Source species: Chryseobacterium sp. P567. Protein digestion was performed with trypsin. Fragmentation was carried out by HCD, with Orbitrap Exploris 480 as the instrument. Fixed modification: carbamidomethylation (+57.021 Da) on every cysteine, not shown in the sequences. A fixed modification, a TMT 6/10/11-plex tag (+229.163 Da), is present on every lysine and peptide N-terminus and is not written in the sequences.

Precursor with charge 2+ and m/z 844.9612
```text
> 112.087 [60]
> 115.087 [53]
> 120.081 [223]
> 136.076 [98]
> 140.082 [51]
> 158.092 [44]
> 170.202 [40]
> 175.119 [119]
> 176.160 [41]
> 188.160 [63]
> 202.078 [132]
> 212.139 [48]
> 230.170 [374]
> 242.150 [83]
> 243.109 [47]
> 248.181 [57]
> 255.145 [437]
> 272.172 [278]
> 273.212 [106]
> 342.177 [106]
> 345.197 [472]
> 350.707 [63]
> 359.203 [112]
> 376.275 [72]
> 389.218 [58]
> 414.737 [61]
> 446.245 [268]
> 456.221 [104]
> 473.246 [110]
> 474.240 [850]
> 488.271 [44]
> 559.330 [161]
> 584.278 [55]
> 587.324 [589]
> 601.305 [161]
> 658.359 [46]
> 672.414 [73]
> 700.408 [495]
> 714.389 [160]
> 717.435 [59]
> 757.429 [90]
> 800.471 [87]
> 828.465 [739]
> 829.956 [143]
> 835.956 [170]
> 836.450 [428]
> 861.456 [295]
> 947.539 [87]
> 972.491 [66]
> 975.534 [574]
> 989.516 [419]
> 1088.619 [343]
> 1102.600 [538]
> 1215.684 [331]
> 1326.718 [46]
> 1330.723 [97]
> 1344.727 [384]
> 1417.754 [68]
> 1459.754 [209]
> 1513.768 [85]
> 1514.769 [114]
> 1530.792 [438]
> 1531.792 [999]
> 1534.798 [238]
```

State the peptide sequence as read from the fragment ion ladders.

The 2+ precursor at m/z 844.9612 corresponds to a neutral mass of 1687.908 Da.

y-ion ladder, read starting at the C-terminus, from H2O plus a proton (19.018):
y1 175.119: +156.101 = R
y2 272.172: +97.053 = P
y3 359.203: +87.031 = S
y4 473.246: +114.043 = N
y5 601.305: +128.059 = Q
y6 714.389: +113.084 = L/I
y7 861.456: +147.067 = F
y8 989.516: +128.060 = Q
y9 1102.600: +113.084 = L/I
y10 1215.684: +113.084 = L/I
y11 1344.727: +129.043 = E
From the last y ion up to MH+: 344.19 = D with the terminal +229.16

b ions, from the N-terminus, starting at a proton (1.007):
b1 345.197: +344.190 = D with the terminal +229.16
b2 474.240: +129.043 = E
b3 587.324: +113.084 = L/I
b4 700.408: +113.084 = L/I
b5 828.465: +128.057 = Q
b6 975.534: +147.069 = F
b7 1088.619: +113.085 = L/I
b9 1330.723: +242.104 = a gap that may be N + Q (this step gives no order)
b10 1417.754: +87.031 = S
From: last b ion; to: whole peptide (MH+ - H2O); difference: 253.15 = a gap that may be P + R (this step gives no order)

Record: peptide DEILQFIQNSPR, matched; mass 1687.910 Da, calculated. The ladders do not distinguish L from I.

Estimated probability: 99%
Identified fragments: 474.240 b2; 828.465 b5; 587.324 b3; 975.534 b6; 1102.600 y9; 700.408 b4; 345.197 b1; 255.145 y2-NH3; 836.450 precursor-NH3(2+); 989.516 y8; 1344.727 y11; 230.170 cleaved tag; 1088.619 b7; 1215.684 y10; 861.456 y7; 272.172 y2; 446.245 a2; 120.081 imm. F; 835.956 precursor-H2O(2+); 601.305 y5; 559.330 a3; 714.389 y6; 175.119 y1; 359.203 y3; 473.246 y4; 342.177 y3-NH3; 1330.723 b9; 800.471 a5; 947.539 a6; 242.150 int LQ; 672.414 a4; 1417.754 b10; 972.491 y8-NH3; 112.087 imm. R-NH3; 389.218 int LQF; 584.278 y5-NH3; 243.109 int QN; 1326.718 y11-H2O; 158.092 y1-NH3